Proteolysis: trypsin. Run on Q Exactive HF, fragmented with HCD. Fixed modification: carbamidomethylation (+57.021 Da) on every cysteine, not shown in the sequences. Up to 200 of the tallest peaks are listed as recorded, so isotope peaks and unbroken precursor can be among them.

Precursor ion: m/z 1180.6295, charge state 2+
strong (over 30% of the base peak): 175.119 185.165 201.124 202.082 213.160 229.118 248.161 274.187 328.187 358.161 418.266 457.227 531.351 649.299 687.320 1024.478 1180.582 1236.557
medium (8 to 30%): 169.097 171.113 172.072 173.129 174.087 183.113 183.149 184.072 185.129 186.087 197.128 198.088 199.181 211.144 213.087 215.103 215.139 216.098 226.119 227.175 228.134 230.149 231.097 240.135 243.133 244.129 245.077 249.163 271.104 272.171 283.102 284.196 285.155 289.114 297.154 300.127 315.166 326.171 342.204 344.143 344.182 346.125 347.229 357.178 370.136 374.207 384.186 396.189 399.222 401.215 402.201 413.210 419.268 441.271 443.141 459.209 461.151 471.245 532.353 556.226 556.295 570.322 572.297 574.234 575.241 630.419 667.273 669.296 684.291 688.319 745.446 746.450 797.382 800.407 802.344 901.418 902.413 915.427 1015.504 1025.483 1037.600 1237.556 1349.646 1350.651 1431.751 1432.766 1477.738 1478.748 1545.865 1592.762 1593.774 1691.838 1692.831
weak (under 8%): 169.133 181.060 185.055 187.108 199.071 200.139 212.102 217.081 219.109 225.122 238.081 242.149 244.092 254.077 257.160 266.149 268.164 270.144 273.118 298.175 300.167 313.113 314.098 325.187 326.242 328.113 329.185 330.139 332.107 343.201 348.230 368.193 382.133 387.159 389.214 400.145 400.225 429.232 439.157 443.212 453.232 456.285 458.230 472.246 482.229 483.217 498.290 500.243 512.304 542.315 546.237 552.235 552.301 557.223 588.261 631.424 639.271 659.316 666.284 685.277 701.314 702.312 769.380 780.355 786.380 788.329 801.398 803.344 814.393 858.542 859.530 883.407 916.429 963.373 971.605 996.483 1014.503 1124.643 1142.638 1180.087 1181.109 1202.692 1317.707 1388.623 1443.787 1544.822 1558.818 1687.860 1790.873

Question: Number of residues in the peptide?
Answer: The peptide has 20 residues.

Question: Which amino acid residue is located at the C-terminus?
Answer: Arginine, symbol R.

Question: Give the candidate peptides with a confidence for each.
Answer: LVLDEVVDKLPDIFDMEDVR
Confidence in the match: 90%

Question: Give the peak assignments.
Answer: 175.119 y1, 185.165 a2, 213.160 b2, 257.160 y2-NH3, 274.187 y2, 326.171 int. LPD, 326.242 b3, 328.187 int. VLD, 344.143 int. DEV, 358.161 int. LDE, 389.214 y3, 441.271 b4, 443.212 int. DEVV, 456.285 int. VDKL, 457.227 int. VLDE, 458.230 int. VLDE isotope, 500.243 y4-H2O, 552.301 b5-H2O, 649.299 y5, 1024.478 y8, 1025.483 y8 isotope, 1236.557 y10, 1237.556 y10 isotope, 1349.646 y11, 1350.651 y11 isotope, 1477.738 y12, 1478.748 y12 isotope, 1592.762 y13, 1593.774 y13 isotope, 1691.838 y14, 1692.831 y14 isotope
Probable second peptide in the scan: LSNSQGNLLDDTELIDVLAVTK, charge 2, m/z 1179.63; its peaks: 201.124 b2, 248.161 y2, 315.166 b3, 347.229 y3, 402.201 b4, 418.266 y4, 531.351 y5, 630.419 y6, 745.446 y7, 1431.751 y13